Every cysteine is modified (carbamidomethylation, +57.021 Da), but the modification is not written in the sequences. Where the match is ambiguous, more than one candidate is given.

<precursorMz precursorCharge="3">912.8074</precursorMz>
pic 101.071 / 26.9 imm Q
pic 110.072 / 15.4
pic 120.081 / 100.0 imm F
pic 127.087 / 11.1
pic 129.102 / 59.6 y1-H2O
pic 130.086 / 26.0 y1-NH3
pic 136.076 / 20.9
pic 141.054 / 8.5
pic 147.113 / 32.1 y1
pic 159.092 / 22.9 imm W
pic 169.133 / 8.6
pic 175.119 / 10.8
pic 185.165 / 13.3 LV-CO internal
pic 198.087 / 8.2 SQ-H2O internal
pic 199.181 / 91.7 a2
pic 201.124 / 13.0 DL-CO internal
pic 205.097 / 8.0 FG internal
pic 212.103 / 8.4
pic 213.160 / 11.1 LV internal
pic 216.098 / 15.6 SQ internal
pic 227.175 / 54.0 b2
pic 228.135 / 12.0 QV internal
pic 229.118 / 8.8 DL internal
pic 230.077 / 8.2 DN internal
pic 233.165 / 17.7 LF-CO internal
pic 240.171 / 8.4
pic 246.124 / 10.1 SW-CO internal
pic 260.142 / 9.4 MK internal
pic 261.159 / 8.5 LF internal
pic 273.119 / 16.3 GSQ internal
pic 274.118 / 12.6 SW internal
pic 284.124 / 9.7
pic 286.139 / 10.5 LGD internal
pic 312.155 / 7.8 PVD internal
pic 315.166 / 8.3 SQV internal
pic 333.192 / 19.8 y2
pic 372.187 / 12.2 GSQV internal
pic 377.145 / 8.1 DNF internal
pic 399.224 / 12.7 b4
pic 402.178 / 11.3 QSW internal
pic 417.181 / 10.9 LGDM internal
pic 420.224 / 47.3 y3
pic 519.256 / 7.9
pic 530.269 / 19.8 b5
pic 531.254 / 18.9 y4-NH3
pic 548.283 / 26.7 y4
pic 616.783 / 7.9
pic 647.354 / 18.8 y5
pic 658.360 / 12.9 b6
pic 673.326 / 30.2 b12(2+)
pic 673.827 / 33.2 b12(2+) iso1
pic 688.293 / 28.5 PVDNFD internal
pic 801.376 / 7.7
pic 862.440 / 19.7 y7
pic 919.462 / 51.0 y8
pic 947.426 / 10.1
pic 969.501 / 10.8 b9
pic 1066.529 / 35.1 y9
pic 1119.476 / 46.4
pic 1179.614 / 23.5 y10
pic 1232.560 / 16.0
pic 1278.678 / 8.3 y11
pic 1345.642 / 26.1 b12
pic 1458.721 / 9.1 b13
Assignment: ILGDMKPVDNFDLVLFGSQVQSWK
Match confidence: very high, 99%
PTMs: none | Elemental formula: C126H194N30O36S | Calculated monoisotopic mass: 2735.3993 Da | Explained intensity: 85% | Bond coverage: 16 of 23 | Species: Rattus norvegicus | Order not shown by the fragments: G3-D4, P7-D9, N10-D12, S18-Q19

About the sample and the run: The sample was sourced from Rattus norvegicus. Proteins were digested with trypsin.